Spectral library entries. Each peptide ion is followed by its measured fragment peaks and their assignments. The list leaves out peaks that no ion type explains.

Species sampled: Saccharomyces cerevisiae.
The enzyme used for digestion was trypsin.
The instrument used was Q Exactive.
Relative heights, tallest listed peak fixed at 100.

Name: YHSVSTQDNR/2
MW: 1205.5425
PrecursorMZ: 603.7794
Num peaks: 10
110.072 16 H immonium
225.098 14 HS internal
273.135 13 a2+
289.163 13 y2+
301.129 86 b2+
388.164 15 b3+
522.244 15 y9++
720.330 21 y6+
819.386 14 y7+
906.422 100 y8+
Confidence: very high

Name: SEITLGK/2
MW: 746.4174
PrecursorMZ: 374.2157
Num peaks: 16
60.045 38 a1+
74.060 8 T immonium
84.044 33 E-H2O immonium
84.081 15 K-NH3 immonium
86.096 100 L/I immonium
102.054 7 E immonium
129.102 66 y1-H2O+
130.085 14 y1-NH3+
147.112 60 y1+
186.123 10 y2-H2O+
189.086 97 a2+
204.134 62 y2+
217.080 58 b2+
317.216 38 y3+
418.263 46 y4+
531.348 50 y5+
Confidence: very high

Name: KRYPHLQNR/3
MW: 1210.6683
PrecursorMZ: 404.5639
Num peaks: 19
84.045 34 Q-NH3 immonium
84.081 100 K-NH3 immonium
86.097 65 L/I immonium
87.056 6 N immonium
110.072 78 H immonium
112.087 13 R-NH3 immonium
136.076 22 Y immonium
158.093 6 y1-NH3+
175.119 58 y1+
268.177 7 b2-NH3+
272.138 7 y2-NH3+
289.162 14 y2+
341.693 74 b5++
398.888 5 precursor-NH3+++
417.220 72 y3+
513.279 5 y4-NH3+
530.305 97 y4+
667.361 17 y5+
682.380 13 b5+
Confidence: very high